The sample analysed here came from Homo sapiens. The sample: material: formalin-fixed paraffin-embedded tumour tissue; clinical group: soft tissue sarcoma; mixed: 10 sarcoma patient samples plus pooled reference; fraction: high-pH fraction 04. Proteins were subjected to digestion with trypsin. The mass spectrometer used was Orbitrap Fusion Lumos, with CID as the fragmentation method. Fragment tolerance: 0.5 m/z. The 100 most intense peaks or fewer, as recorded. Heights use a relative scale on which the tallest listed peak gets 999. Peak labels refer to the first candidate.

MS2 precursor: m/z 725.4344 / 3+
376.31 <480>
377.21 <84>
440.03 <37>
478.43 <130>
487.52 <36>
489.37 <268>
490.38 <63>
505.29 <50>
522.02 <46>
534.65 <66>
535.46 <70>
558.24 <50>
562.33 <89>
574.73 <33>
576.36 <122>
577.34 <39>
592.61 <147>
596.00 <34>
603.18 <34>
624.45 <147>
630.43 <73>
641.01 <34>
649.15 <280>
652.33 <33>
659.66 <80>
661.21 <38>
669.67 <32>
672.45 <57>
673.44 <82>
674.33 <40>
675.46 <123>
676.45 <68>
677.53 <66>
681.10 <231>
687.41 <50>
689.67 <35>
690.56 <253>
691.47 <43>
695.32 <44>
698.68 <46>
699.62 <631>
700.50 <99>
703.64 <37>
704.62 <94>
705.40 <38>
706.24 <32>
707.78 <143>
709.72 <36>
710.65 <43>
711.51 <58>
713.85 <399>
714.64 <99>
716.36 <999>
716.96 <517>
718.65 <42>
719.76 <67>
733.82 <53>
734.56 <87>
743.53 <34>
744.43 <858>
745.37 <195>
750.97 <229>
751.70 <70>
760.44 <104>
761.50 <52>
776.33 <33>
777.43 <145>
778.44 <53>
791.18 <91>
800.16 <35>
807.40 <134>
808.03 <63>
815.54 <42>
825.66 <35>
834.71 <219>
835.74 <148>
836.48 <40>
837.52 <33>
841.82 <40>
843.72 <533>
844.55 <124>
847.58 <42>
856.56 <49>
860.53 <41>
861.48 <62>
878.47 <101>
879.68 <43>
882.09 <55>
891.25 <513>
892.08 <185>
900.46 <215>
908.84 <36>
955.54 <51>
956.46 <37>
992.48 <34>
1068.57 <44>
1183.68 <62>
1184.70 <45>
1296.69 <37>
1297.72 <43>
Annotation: 376.31 y1, 489.37 y2, 576.36 y3, 777.43 y5, 878.47 y6, 630.43 b4, 856.56 b6, 955.54 b7, 478.43 b7²⁺, 1068.57 b8, 1183.68 b9, 592.61 b9²⁺, 1296.69 b10, 649.15 b10²⁺, 699.62 b11²⁺, 843.72 b14²⁺, 900.46 b15²⁺, 672.45 y4-H2O, 673.44 y4-NH3, 760.44 y5-NH3, 860.53 y6-H2O, 791.18 b13-H2O²⁺, 834.71 b14-H2O²⁺, 891.25 b15-H2O²⁺, 690.56 y4 or b11-H2O²⁺, 377.21 y1 13C, 490.38 y2 13C, 577.34 y3 13C, 674.33 y4-NH3 13C, 761.50 y5-NH3 13C, 778.44 y5 13C, 956.46 b7 13C, 1184.70 b9 13C
Peptide call: [TMT6plex]-LSLSPEVLDLTSNSLK[TMT6plex], 99%
Chemical formula: C91[13C]8H170N20[15N]2O31
Explained intensity: 42%
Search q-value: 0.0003
Protein match: Laminin subunit alpha-3 (LAMA3, Q16787)
Neutral mass: 2173.281 Da